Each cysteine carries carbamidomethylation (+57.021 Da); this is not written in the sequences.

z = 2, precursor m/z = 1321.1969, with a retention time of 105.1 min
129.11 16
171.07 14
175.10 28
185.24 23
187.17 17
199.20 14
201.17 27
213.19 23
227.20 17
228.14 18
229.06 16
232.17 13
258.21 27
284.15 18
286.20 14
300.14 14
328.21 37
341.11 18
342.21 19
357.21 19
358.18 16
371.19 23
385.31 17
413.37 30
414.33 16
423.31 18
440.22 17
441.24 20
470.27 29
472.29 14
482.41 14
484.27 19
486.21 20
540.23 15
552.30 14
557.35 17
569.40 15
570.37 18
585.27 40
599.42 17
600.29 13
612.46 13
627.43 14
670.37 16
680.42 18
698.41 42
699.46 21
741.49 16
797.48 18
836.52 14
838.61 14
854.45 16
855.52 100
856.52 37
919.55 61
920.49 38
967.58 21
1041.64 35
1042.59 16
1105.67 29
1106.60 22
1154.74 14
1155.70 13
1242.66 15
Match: LVDIGEAVGIVAAQSIGEPGTQLTM[Oxidation]R [90%]
PTMs: oxidation on M25 | Molecular formula: C113H193N31O39S | Monoisotopic mass: 2640.3793 Da | Share of listed intensity explained: 41% | Cleavages seen: 11 of 25 | From protein: DNA-directed RNA polymerase subunit beta' (rpoC, A0QS66) | Residues whose order the peaks leave open: L1-V2, G5-E6, V11-I16, G17-E18, P19-M25
Labelled peaks:
129.11 16 n/a
171.07 14 n/a
175.10 28 y1+
185.24 23 a2+
187.17 17 n/a
199.20 14 n/a
201.17 27 n/a
213.19 23 b2+
227.20 17 n/a
228.14 18 n/a
229.06 16 n/a
232.17 13 n/a
258.21 27 n/a
284.15 18 n/a
286.20 14 n/a
300.14 14 a3+
328.21 37 b3+
341.11 18 n/a
342.21 19 n/a
357.21 19 n/a
358.18 16 n/a
371.19 23 n/a
385.31 17 n/a
413.37 30 a4+
414.33 16 n/a
423.31 18 b4-H2O+ or y3+
440.22 17 n/a
441.24 20 b4+
470.27 29 a5+
472.29 14 n/a
482.41 14 n/a
484.27 19 n/a
486.21 20 n/a
540.23 15 n/a
552.30 14 n/a
557.35 17 n/a
569.40 15 n/a
570.37 18 n/a
585.27 40 n/a
599.42 17 a6+
600.29 13 n/a
612.46 13 n/a
627.43 14 b6+
670.37 16 a7+
680.42 18 b7-H2O+
698.41 42 b7+
699.46 21 b7+ isotope
741.49 16 n/a
797.48 18 b8+
836.52 14 b9-H2O+
838.61 14 n/a
854.45 16 b9+
855.52 100 n/a
856.52 37 n/a
919.55 61 y8+
920.49 38 y8+ isotope
967.58 21 b10+
1041.64 35 n/a
1042.59 16 n/a
1105.67 29 y10+
1106.60 22 y10+ isotope
1154.74 14 n/a
1155.70 13 n/a
1242.66 15 n/a

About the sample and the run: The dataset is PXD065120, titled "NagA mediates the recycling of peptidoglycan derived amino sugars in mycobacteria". Material from Mycolicibacterium smegmatis was analysed. Recorded for this sample: material: whole cells; medium: Middlebrook 7H9; time: mid-exponential phase (OD600 0.8); genotype: wild type. Protein digestion was performed with trypsin. The instrument was Orbitrap Fusion. Low-resolution MS/MS; allow 0.5 m/z on fragment masses.